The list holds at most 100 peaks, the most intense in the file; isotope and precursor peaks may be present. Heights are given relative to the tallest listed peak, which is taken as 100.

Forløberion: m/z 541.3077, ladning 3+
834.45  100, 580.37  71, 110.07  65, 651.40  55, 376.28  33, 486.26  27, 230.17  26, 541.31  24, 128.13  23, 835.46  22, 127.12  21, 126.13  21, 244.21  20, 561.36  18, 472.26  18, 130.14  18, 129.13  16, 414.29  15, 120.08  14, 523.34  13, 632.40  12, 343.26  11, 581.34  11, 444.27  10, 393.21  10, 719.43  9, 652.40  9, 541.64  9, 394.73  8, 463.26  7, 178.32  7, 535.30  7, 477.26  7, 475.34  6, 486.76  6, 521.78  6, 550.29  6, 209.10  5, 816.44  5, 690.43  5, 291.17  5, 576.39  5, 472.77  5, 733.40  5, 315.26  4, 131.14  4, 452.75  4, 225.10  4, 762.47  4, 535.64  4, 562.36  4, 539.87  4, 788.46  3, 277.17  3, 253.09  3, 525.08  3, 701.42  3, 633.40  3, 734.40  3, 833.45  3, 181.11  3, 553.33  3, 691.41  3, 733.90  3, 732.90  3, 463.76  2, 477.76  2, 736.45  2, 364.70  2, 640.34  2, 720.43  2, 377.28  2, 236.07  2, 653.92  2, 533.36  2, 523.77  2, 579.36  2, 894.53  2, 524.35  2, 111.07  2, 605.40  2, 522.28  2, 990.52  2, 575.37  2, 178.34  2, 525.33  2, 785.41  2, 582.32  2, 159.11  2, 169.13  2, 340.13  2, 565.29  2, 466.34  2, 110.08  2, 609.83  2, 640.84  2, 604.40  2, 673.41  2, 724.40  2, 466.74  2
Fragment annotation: 110.07 (H immonium) | 111.07 (H immonium 13C) | 120.08 (F immonium) | 126.13 (tag reporter) | 127.12 (tag reporter) | 128.13 (tag reporter) | 129.13 (tag reporter) | 130.14 (tag reporter) | 131.14 (tag reporter) | 230.17 (whole tag) | 291.17 (b3++) | 364.70 (b4++) | 376.28 (y1) | 377.28 (y1 13C) | 393.21 (b5++) | 444.27 (b2) | 466.74 (b6++) | 475.34 (y2) | 523.77 (b7++) | 535.30 (precursor-H2O+++) | 535.64 (precursor-H2O+++ 13C) | 541.31 (precursor+++) | 541.64 (precursor+++ 13C) | 553.33 (a3) | 565.29 (b8-H2O++) | 576.39 (y3) | 673.41 (y4-NH3) | 785.41 (b5) | 894.53 (y6)
Suggested sequence: (+229.16)-VDHFGFNTVK(+229.16)
Reliability: firm, 99%
Elemental formula: C70[13C]8H118N16[15N]2O19; Theoretical neutral mass: 1620.9030 Da; Precursor error: -1.0 ppm; Bonds covered: 8 of 9; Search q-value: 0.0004; Protein match: Lysosomal Pro-X carboxypeptidase (PRCP, P42785); Protein's organism: Homo sapiens; Order not fixed by the main ion series: V1-D2

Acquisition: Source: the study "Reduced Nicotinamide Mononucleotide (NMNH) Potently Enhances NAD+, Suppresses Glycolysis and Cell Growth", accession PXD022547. Species sampled: Homo sapiens. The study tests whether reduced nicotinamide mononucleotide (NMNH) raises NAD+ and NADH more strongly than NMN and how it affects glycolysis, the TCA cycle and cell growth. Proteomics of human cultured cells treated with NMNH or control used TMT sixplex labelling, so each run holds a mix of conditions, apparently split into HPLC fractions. Sample conditions: material: cultured cells. Enzyme used for proteolysis: trypsin. Fragment spectra were generated by HCD and measured on Orbitrap Fusion Lumos.